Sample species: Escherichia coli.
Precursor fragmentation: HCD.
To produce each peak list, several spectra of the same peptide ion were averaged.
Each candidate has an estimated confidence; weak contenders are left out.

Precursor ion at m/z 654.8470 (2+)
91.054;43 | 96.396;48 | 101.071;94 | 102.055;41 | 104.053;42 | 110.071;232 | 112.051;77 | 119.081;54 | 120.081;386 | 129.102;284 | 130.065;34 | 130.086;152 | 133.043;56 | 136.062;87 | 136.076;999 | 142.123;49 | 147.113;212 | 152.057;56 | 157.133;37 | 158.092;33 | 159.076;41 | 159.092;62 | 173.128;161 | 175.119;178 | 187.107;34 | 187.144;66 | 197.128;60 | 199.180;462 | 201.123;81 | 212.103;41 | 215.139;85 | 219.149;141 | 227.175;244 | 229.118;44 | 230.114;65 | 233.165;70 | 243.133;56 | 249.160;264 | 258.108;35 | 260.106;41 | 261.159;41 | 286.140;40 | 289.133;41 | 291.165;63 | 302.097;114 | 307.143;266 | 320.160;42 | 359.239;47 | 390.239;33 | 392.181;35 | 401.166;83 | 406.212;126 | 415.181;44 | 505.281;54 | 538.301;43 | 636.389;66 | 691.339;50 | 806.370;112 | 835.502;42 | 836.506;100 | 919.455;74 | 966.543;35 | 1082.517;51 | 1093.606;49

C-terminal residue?
Lysine, K.

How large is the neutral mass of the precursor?
Mass (neutral) 1307.679 Da, computed as (m/z − 1.00728) × 2.

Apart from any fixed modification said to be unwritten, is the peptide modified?
Yes. Mods: carbamidomethylation on C10.

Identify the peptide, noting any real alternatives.
LLYLDADVVC[Carbamidomethyl]K - 99%

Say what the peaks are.
129.102: y1-H2O, 130.086: y1-NH3, 133.043: C(cam) immonium, 136.076: Y immonium, 147.113: y1, 199.180: a2, 201.123: internal LD-CO, 227.175: b2, 229.118: internal LD, 260.106: internal VC[Carbamidomethyl], 286.140: internal ADV, 289.133: y2-H2O, 302.097: internal DAD, 307.143: y2, 390.239: b3, 392.181: internal YLD, 401.166: internal DADV, 406.212: y3, 415.181: internal LDAD, 505.281: y4, 691.339: y6, 806.370: y7, 919.455: y8, 1082.517: y9

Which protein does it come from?
Lipopolysaccharide 1,2-glucosyltransferase (waaJ, P27129), residues 126 to 136.

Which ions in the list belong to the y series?
y1, y2, y3, y4, y6, y7, y8 and y9.

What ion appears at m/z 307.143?
That's y2 at m/z 307.143, in other words the last 2 residues (CK), charge 1+.